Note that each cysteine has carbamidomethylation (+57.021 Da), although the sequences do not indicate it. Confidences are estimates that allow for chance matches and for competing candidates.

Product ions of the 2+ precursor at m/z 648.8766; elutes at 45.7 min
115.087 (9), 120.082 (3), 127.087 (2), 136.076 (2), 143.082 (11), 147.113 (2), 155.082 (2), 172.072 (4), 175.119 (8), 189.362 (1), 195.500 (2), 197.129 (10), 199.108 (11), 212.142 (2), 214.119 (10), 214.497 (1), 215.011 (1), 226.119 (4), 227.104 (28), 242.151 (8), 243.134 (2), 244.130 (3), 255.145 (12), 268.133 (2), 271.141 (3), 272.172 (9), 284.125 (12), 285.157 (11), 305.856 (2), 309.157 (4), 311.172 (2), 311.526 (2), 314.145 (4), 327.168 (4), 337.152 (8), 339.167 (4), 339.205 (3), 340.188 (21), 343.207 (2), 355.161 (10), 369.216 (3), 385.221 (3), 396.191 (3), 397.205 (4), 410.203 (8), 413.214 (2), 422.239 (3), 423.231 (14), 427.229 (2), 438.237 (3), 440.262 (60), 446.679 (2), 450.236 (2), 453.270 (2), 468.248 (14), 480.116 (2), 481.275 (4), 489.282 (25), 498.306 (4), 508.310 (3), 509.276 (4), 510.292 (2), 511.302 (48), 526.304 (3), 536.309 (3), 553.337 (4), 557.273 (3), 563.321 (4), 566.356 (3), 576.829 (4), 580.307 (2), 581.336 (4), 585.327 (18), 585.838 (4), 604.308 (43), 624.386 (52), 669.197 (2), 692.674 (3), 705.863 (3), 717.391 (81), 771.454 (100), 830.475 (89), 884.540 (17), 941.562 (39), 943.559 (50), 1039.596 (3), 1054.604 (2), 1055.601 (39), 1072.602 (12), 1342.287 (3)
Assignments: 175.12: y1, 272.17: y2, 343.21: y3, 440.26: y4, 511.30: y5, 624.39: y6, 771.45: y7, 884.54: y8, 941.56: y9, 1055.60: y10, 143.08: b2, 242.15: b3, 413.21: b5, 526.30: b6, 255.15: y2-17, 423.23: y4-17, 339.17: b4-17, 396.19: b5-17, 509.28: b6-17, 115.09: a2, 385.22: a5, 498.31: a6, 172.07: internal-NG, 214.12: internal-VN, 271.14: internal-VNG, 285.16: internal-AVN, 120.08: imm. F
Sequence: AAVNGLFLAPAPR (very high, 99%)
Share of listed intensity explained: 46%; Cleavages seen: 11 of 12; Protein: ER membrane protein complex subunit 9 (EMC9, Q9Y3B6); Residues: 24-36; Organism: Homo sapiens; Observed mass: 1295.739 Da

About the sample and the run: The sample is from Homo sapiens. Fragmentation was done with HCD.